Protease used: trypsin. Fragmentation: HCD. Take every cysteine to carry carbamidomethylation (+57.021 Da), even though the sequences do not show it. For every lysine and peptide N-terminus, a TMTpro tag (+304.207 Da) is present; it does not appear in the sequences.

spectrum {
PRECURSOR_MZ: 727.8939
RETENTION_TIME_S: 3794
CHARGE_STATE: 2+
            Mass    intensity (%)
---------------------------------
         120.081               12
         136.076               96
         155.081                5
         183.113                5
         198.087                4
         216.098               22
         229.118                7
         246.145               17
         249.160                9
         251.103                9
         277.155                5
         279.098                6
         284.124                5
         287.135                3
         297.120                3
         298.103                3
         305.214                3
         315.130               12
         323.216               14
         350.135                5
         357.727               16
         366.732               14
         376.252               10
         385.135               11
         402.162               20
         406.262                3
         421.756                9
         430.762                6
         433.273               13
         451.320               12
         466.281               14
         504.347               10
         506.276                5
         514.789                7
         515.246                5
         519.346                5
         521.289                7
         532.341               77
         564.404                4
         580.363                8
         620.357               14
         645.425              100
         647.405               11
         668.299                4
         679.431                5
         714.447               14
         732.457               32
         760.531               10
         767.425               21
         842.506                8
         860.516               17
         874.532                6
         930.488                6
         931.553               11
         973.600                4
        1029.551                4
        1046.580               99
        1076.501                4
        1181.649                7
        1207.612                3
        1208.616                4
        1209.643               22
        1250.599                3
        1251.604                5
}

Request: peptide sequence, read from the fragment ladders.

The precursor sits at m/z 727.8939 with charge 2+, so the neutral mass is 1453.773 Da.

b ladder as read from the N-terminus, with a proton (1.007) as the base:
b1 376.252: +375.245 = A with the terminal +304.21
b2 433.273: +57.021 = G
b3 532.341: +99.068 = V
b4 645.425: +113.084 = L/I
b5 732.457: +87.032 = S
b6 860.516: +128.059 = Q
b7 931.553: +71.037 = A
b8 1046.580: +115.027 = D
b9 1209.643: +163.063 = Y
From: last b ion; to: whole peptide (MH+ - H2O); difference: 227.13 = a gap consistent with A + R, or L/I + N, or Q + V

Partial sequence: AGVLSQADY<227.13>. Read L as L or I.

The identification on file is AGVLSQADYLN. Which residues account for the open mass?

- LN: calculated 227.127, observed 227.13
Peptide mass: 1453.774 Da (calculated).

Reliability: firm
Fragment assignments: Y immonium (136.076); internal SQ-H2O (198.087); internal SQ (216.098); y2-NH3 (229.118); y2 (246.145); internal YL-CO (249.160); internal DY-CO (251.103); internal YL (277.155); internal DY (279.098); internal SQA (287.135); whole tag (305.214); internal QAD (315.130); internal ADY (350.135); b1 (376.252); internal SQAD (402.162); b2 (433.273); a3 (504.347); b3 (532.341); b4 (645.425); b5-H2O (714.447); b5 (732.457); b6-H2O (842.506); b6 (860.516); b7 (931.553); b8-NH3 (1029.551); b8 (1046.580); a9 (1181.649); b9 (1209.643)